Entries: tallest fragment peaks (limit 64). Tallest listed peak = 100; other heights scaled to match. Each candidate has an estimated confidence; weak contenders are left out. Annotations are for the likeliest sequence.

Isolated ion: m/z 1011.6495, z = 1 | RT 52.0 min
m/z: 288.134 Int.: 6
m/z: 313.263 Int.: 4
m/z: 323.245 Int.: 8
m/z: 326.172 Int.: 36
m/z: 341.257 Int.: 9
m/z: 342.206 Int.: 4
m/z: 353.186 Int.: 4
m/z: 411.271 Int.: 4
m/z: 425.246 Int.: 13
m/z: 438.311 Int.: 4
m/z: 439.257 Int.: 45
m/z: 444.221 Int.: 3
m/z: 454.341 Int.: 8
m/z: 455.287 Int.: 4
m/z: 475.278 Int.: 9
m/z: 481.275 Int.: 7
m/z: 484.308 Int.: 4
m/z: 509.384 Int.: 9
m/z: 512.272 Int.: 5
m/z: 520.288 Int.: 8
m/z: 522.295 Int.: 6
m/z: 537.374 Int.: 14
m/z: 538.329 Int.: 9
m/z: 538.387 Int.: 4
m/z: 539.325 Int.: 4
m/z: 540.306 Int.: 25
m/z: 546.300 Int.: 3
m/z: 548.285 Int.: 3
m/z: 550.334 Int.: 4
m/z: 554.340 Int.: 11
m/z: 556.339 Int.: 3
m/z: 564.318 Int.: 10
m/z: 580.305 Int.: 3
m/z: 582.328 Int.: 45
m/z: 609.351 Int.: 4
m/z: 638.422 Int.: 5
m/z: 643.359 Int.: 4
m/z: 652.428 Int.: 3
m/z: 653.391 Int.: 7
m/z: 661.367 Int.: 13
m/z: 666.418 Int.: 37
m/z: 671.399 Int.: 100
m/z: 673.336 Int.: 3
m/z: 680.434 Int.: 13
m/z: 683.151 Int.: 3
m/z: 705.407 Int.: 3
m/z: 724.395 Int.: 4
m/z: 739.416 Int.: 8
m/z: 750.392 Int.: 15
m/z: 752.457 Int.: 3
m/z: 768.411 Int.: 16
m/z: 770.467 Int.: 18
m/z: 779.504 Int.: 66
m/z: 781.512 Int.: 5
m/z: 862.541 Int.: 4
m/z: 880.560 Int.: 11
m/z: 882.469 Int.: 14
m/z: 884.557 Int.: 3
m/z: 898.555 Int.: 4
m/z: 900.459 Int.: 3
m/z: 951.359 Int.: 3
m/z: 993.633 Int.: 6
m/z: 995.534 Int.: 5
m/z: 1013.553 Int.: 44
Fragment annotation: 475.278 (y4), 671.399 (y6), 770.467 (y7), 341.257 (b3), 438.311 (b4), 537.374 (b5), 666.418 (b6), 779.504 (b7), 880.560 (b8), 556.339 (y5-H2O), 653.391 (y6-H2O), 752.457 (y7-H2O), 862.541 (b8-H2O), 313.263 (a3), 509.384 (a5), 638.422 (a6), 993.633 (prec-H2O), 326.172 (PVE internal), 342.206 (VEI internal), 425.246 (VPVE internal), 439.257 (PVEI internal), 540.306 (PVEIT internal)
Sequence: KIVPVEITI (confidence 99%)
Modified residues: none; Elemental formula: C48H86N10O13; Calculated mass: 1010.6376 Da; Precursor mass error: +4.6 ppm; Share of listed intensity explained: 57%; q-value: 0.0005; Protein: UMP-CMP kinase (CMPK1, P30085); Location: 61-69; Species: Homo sapiens

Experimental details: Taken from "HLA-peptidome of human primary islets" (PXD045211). Organism of origin: Homo sapiens. Recorded for this sample: material: pancreatic islets; clinical group: non-diabetic donor; treatment: none (untreated); extract: HLA class I-bound peptides (W6/32 immunoprecipitation). Undigested sample; no protease applied. Measured on timsTOF SCP.